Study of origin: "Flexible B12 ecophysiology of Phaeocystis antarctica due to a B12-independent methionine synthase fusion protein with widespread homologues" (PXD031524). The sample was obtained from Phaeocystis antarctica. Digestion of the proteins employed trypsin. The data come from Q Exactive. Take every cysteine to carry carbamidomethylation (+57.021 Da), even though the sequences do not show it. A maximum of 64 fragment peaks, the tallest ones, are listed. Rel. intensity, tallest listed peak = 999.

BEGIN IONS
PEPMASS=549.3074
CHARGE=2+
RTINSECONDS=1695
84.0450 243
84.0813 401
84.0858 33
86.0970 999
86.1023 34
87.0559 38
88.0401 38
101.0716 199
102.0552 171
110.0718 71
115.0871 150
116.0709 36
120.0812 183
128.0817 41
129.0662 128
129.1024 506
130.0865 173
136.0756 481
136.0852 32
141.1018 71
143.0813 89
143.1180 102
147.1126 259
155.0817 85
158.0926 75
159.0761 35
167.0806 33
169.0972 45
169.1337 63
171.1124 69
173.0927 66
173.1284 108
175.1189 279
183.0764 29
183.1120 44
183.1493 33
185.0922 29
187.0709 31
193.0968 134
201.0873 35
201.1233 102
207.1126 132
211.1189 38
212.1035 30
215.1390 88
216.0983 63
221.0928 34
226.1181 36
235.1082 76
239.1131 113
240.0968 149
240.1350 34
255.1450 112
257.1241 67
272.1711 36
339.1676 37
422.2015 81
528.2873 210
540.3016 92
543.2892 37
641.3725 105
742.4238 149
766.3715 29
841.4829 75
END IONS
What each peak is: y1 +R = 175.1189, y2 +P = 272.1711, y6 = 528.2873, y7 +L = 641.3725, y8 +T = 742.4238, y9 +V = 841.4829, b2 +QQ = 257.1241, y1-NH3 = 158.0926, y2-NH3 = 255.1450, b2-H2O = 239.1131, b2-NH3 = 240.0968, b3-NH3 = 339.1676, a1 = 101.0716, p-H2O++ = 540.3016, internal AAP = 240.1350, imm. Q-NH3 = 84.0450, imm. L/I = 86.0970
Proposed peptides: {"QQVTLGGAAPR": "99%"}
Precursor mass error: +1.2 ppm | Matched intensity: 39% | Backbone bonds with an ion: 6 of 10 | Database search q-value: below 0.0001 | Protein: Uncharacterized protein (PANT1444_LOCUS20475, A0A7S0I4J6) | Residues: 60-70 | Species: Phaeocystis antarctica